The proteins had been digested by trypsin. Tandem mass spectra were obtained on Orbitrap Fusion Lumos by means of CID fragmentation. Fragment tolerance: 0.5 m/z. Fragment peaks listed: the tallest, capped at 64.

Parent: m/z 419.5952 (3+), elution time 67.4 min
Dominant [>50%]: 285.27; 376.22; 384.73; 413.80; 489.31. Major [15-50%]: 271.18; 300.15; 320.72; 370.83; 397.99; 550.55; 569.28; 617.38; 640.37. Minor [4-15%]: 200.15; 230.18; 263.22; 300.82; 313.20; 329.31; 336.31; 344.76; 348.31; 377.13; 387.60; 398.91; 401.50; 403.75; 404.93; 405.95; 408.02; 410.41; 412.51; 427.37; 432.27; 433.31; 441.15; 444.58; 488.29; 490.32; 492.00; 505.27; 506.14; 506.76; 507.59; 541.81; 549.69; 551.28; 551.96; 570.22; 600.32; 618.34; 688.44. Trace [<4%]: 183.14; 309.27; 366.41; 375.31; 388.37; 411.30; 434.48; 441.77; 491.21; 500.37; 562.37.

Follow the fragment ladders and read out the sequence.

The neutral mass is 1255.764 Da for the 3+ precursor at m/z 419.5952.

y ladder, read from the C-terminal end, beginning with water plus a proton (19.018):
y1 376.22: +357.20 = K(+229.16)
y2 489.31: +113.09 = L/I
y3 617.38: +128.07 = Q
y4 688.44: +71.06 = A
End of the y ladder to MH+: 568.33 = unidentified residues

In the b series, reading runs from the N-terminus and begins at a proton (1.007):
b2 432.27: +431.26 = a gap that fits A + M, or D + S, or T + T, after taking off the terminal +229.16 (order open)
b3 569.28: +137.01 = H
b4 640.37: +71.09 = A
Step from the final b ion to the whole peptide (MH+ - H2O): 598.39 = unidentified residues

Putting the steps together: [431.26]HAQLK(tmt). This is not a full sequence. Read L as L or I.

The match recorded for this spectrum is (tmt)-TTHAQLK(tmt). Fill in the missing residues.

(tmt)-TT weighs 431.258, for the gap of 431.26.
The whole peptide comes to 1255.765 Da, against 1255.764 measured.

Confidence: confident, 98%
Fragment annotation: 376.22 is y1, 489.31 is y2, 617.38 is y3, 688.44 is y4, 344.76 is y4 2+, 432.27 is b2, 569.28 is b3, 285.27 is b3 2+, 640.37 is b4, 320.72 is b4 2+, 384.73 is b5 2+, 441.15 is b6 2+, 600.32 is y3-NH3, 551.28 is b3-H2O, 377.13 is y1 13C, 490.32 is y2 13C, 570.22 is b3 13C, 618.34 is y3 13C